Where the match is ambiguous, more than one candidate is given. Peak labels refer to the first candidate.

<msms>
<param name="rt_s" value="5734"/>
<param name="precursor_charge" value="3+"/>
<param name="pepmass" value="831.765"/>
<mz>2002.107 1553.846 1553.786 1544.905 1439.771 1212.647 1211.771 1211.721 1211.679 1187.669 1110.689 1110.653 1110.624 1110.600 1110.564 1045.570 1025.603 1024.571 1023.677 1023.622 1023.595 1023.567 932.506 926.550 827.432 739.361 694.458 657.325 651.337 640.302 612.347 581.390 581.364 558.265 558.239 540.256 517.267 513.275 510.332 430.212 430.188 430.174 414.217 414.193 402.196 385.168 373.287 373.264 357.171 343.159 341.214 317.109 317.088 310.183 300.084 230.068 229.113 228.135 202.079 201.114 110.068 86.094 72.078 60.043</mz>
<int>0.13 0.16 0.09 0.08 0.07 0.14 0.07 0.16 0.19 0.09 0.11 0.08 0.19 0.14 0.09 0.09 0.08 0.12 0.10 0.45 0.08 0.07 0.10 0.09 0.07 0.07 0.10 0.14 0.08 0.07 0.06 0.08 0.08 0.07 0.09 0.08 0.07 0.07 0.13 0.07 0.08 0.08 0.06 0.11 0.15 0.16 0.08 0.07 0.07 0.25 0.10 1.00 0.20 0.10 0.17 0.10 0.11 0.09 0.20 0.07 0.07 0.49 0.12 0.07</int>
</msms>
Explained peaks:
373.29,y3 +LLK
510.33,y4 +H
581.36,y5 +A
694.46,y6 +L
926.55,y8 +TM
1023.60,y9 +P
1110.62,y10 +S
1211.68,y11 +T
1439.77,y13 +DL
1553.85,y14 +N
202.08,b2 +SN
317.11,b3 +D
430.19,b4 +I
558.24,b5 +Q
657.33,b6 +V
827.43,b8 +VA
1023.57,y19-H2O 2+
300.08,b3-NH3
540.26,b5-H2O
640.30,b6-NH3
739.36,b7-NH3
60.04,a1
402.20,a4
228.14,int. QV
229.11,int. DI
341.21,int. IQV
343.16,int. NDI
357.17,int. DIQ
414.19,int. AIND
72.08,imm(V)
86.09,imm(L/I)
110.07,imm(H)
Match: SNDIQVVAINDLTSPTMLAHLLK, probability 99%
Formula: C109H185N29O35S
Matched intensity: 58%
Bond coverage: 16 of 22
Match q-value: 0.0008
From protein: Glyceraldehyde-3-phosphate dehydrogenase (LBCZ_0834, A0AAD1ES70)
Location: 28-50
Measured neutral mass: 2492.273 Da

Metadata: The sample: organism: Lactobacillus reuteri; strain: ATCC 23272; material: membrane vesicles; time: 60 h growth; medium: MRS broth, anaerobic. Enzyme used for proteolysis: trypsin. The measurements were made on TripleTOF 5600.